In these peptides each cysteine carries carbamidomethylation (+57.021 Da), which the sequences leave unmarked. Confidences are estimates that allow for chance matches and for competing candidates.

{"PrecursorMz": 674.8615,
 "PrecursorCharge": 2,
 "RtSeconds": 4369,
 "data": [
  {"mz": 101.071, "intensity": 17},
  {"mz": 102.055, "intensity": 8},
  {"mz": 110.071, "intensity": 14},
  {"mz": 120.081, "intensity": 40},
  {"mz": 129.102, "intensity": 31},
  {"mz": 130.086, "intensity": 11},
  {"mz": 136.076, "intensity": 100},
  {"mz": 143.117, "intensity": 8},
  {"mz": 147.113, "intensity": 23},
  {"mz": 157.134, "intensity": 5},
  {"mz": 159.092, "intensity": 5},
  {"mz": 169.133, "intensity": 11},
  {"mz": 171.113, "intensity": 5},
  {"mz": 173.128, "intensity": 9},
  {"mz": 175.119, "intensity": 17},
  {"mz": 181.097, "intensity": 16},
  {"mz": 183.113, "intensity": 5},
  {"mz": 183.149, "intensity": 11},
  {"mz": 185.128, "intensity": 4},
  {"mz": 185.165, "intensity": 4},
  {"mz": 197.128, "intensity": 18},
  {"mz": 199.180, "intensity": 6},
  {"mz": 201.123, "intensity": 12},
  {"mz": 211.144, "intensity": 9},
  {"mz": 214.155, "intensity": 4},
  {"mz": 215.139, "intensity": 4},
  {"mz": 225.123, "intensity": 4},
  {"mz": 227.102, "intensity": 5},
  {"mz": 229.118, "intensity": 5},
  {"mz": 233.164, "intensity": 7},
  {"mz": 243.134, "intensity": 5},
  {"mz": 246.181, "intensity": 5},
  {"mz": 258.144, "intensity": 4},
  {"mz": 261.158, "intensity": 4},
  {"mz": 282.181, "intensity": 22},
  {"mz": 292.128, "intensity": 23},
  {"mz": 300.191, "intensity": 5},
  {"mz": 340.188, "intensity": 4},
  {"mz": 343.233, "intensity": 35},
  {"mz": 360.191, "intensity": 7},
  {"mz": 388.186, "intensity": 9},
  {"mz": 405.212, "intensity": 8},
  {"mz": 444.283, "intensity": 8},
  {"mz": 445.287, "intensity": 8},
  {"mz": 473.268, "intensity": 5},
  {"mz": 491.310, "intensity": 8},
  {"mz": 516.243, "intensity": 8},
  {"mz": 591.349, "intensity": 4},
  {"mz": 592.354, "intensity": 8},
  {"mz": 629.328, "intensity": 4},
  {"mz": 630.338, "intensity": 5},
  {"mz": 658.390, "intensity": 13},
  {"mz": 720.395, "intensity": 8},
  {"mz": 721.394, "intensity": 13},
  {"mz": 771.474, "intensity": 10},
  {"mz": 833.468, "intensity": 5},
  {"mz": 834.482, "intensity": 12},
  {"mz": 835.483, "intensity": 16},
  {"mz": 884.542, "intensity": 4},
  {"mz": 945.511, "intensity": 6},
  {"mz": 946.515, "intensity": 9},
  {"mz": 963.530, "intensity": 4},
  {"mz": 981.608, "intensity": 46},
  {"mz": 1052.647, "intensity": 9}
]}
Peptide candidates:
* (pyro)-QLYQLEFTPVK | 0.99
Mods: cyclisation to pyroglutamate on the N-terminus | Intensity explained: 46% | Cleavages seen: 9 of 10 | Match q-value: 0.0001 | Neutral mass: 1347.708 Da | Order taken from the database: Q1-L2
Annotation: 147.113 is y1 | 246.181 is y2 | 343.233 is y3 | 444.283 is y4 | 591.349 is y5 | 720.395 is y6 | 833.468 is y7 | 225.123 is b2 | 388.186 is b3 | 516.243 is b4 | 629.328 is b5 | 129.102 is y1-H2O | 130.086 is y1-NH3 | 197.128 is a2 | 360.191 is a3 | 405.212 is int(LYQ) | 101.071 is immonium Q | 102.055 is immonium E | 120.081 is immonium F | 136.076 is immonium Y

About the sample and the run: The material is from Moorella thermoacetica ATCC 39073. Sample details: strain: ATCC 39073; material: spores; treatment: sporulation at 55 °C; medium: meat liver agar; extract: total spore protein extract. The digest was prepared with trypsin. How were the spectra acquired? On Exactive Plus, using HCD.